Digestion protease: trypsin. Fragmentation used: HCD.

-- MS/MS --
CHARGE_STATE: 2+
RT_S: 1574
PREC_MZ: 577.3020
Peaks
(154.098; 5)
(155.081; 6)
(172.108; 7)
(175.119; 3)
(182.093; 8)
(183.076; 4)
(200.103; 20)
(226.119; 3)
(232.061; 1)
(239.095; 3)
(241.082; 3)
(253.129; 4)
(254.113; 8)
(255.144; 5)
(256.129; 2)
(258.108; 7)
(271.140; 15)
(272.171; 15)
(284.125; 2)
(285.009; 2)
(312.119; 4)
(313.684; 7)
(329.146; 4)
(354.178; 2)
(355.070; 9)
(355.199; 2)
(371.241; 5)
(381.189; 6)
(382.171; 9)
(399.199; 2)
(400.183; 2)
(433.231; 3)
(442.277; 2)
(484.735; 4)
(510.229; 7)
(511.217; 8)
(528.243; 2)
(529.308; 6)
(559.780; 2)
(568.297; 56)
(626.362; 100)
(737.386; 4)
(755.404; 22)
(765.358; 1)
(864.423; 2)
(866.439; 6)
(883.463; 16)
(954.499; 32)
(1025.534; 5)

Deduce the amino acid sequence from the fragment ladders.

Precursor m/z 577.3020, charge 2+, neutral mass 1152.589 Da.

The y ions, taken from the C-terminus, build up from water plus a proton (19.018):
y1 175.119: +156.101 = R
y2 272.171: +97.052 = P
y3 371.241: +99.070 = V
y4 442.277: +71.036 = A
y5 529.308: +87.031 = S
y6 626.362: +97.054 = P
y7 755.404: +129.042 = E
y8 883.463: +128.059 = Q
y9 954.499: +71.036 = A
y10 1025.534: +71.035 = A
Last y ion to whole peptide (MH+): 128.06 = Q

b series, N-terminal residue first, counted from a proton (1.007):
b2 200.103: +199.096 = a gap (could be A + Q, in either order)
b3 271.140: +71.037 = A
b4 399.199: +128.059 = Q
b5 528.243: +129.044 = E

Match = QAAQEPSAVPR, mass (calc.) = 1152.589 Da.

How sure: 0.99
Peak identities:
  626.36 y6
  568.30 p-H2O++
  954.50 y9
  755.40 y7
  200.10 b2
  883.46 y8
  271.14 b3
  272.17 y2
  382.17 b4-NH3
  182.09 b2-H2O
  254.11 b3-NH3
  511.22 b5-NH3
  172.11 a2
  258.11 int. QE
  313.68 y6++
  510.23 b5-H2O
  529.31 y5
  381.19 b4-H2O
  866.44 y8-NH3
  1025.53 y10
  371.24 y3
  255.14 y2-NH3
  737.39 y7-H2O
  329.15 int. AQE
  183.08 b2-NH3
  253.13 b3-H2O
  433.23 y8-H2O++
  175.12 y1
  528.24 b5
  442.28 y4
  399.20 b4
  864.42 b9-H2O
  256.13 int. PSA
  355.20 int. PSAV
  400.18 int. AAQE
  765.36 b8-H2O